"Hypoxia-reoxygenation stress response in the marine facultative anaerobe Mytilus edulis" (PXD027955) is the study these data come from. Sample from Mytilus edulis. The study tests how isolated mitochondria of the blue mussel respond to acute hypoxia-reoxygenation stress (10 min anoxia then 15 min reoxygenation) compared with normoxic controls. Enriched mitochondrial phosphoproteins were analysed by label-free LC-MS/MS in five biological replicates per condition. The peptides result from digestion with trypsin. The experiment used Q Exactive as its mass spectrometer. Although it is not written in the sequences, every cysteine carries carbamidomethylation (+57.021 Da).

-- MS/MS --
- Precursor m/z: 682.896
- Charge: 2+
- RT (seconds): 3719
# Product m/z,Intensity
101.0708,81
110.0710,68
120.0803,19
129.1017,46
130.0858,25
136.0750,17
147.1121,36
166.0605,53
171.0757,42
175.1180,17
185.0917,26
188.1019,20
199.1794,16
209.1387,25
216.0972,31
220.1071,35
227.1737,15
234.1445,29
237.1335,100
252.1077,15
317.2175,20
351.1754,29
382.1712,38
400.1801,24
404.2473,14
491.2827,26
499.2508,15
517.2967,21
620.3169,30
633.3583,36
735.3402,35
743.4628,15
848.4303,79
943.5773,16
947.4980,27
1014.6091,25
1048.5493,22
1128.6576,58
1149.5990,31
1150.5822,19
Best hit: VHNATVILAEGLK
Estimated confidence: 0.99
Close rivals: none in contention
Modified residues: none
Chemical formula: C61H105N17O18
Calculated mass: 1363.7823 Da
Explained intensity: 40%
Backbone bonds with an ion: 8 of 12
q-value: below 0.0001
Precursor neutral mass: 1363.777 Da
Order not fixed by the main ion series: T5-V6, A9-E10, G11-L12
Peaks accounted for: 110.0710: imm(H); 129.1017: y1-18; 130.0858: y1-17; 147.1121: y1; 209.1387: a2; 237.1335: b2; 317.2175: y3; 351.1754: b3; 517.2967: y5; 633.3583: y12^2+; 743.4628: y7; 943.5773: y9; 1014.6091: y10; 1128.6576: y11